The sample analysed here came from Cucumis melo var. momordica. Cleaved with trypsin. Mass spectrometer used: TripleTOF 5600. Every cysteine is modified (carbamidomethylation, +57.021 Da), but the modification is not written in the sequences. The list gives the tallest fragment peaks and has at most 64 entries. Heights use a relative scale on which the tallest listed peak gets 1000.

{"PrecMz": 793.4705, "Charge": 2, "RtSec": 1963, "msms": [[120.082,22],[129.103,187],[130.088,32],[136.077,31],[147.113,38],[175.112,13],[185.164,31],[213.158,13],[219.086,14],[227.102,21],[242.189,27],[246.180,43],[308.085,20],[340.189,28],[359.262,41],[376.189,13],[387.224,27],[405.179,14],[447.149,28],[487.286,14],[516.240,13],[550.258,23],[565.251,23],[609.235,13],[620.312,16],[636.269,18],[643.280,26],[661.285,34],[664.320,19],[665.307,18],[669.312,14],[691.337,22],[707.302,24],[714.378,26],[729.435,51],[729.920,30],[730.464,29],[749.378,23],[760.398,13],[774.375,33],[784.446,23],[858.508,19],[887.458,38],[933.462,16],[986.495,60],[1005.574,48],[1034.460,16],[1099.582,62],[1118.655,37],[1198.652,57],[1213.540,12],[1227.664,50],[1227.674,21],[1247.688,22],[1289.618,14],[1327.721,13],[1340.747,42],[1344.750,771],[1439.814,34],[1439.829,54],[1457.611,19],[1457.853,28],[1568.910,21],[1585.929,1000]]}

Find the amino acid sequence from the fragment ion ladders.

In neutral form, the 2+ precursor at m/z 793.4705 has a mass of 1584.926 Da.

From a start of water plus a proton (19.018), the y ions read from the C-terminal end:
y1 147.113: +128.095 = K
y2 246.180: +99.067 = V
y3 359.262: +113.082 = L/I
y 858.508: +499.246 = residues not identified by this step
y 1005.574: +147.066 = F
y 1118.655: +113.081 = L/I
y 1247.688: +129.033 = E
y 1344.750: +97.062 = P
y 1457.853: +113.103 = L/I
Last y -> MH+ (whole peptide): 128.08 = K

Beginning at a proton (1.007), read the b ions from the N-terminus:
b2 242.189: +241.182 = a mass that would fit K + L/I
b 1227.674: +985.485 = residues not identified by this step
b 1340.747: +113.073 = L/I
b 1439.829: +99.082 = V
End of the b ladder to MH+ - H2O: 128.09 = K

Partial sequence: KLPELF[499.246 Da]LVK. L = Leu or Ile.

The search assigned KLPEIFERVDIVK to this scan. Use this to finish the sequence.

- ERVD: calculated 499.239, observed 499.246
The whole peptide comes to 1584.924 Da, against 1584.926 measured.

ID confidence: 0.99
Identified fragments:
147.113  y1
246.180  y2
359.262  y3
858.508  y7
1005.574  y8
1118.655  y9
1247.688  y10
1344.750  y11
1457.853  y12
729.435  y12²⁺
242.189  b2
1227.674  b10
1340.747  b11
1439.829  b12
129.103  y1-H2O
130.088  y1-NH3
1327.721  y11-NH3
1585.929  p
340.189  internal LPE
120.082  immonium F